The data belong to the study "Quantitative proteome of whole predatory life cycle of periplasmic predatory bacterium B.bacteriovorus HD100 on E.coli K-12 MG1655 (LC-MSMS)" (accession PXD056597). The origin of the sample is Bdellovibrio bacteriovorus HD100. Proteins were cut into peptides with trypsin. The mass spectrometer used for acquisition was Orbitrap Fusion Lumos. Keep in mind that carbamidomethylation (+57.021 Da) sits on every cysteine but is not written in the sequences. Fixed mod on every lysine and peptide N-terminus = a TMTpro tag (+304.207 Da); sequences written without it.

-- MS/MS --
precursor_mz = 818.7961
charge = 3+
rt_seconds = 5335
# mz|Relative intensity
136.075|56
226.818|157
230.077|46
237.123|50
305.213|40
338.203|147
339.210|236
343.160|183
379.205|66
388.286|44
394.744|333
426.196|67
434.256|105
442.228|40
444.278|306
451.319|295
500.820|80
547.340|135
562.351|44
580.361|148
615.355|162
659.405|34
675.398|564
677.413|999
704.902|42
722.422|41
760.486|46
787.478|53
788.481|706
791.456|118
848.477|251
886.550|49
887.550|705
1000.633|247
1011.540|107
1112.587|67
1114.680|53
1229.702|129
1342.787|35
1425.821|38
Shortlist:
#1 EIQLVLNDLTYGNPEK | 99%
Modified residues: only the fixed ones; Elemental formula: C98[13C]14H182N22[15N]4O34; Error: +0.1 ppm; Matched intensity: 77%; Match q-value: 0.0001; Protein: Uncharacterized protein (pilF, Q6MGU2); Species: Bdellovibrio bacteriovorus; Neutral mass: 2453.366 Da; Order not shown by the fragments: none
Identified fragments:
- Y immonium, 136.075
- ND internal, 230.077
- tag ion, 305.213
- y3++, 339.210
- LND internal, 343.160
- b1, 434.256
- VLND internal, 442.228
- y1, 451.319
- b2, 547.340
- y2-H2O, 562.351
- y2, 580.361
- y3-H2O, 659.405
- b3, 675.398
- y3, 677.413
- a4, 760.486
- b4, 788.481
- y4, 791.456
- y5, 848.477
- b5, 887.550
- b6, 1000.633
- y6, 1011.540
- y7, 1112.587
- b7, 1114.680
- b8, 1229.702
- b9, 1342.787
- b10-H2O, 1425.821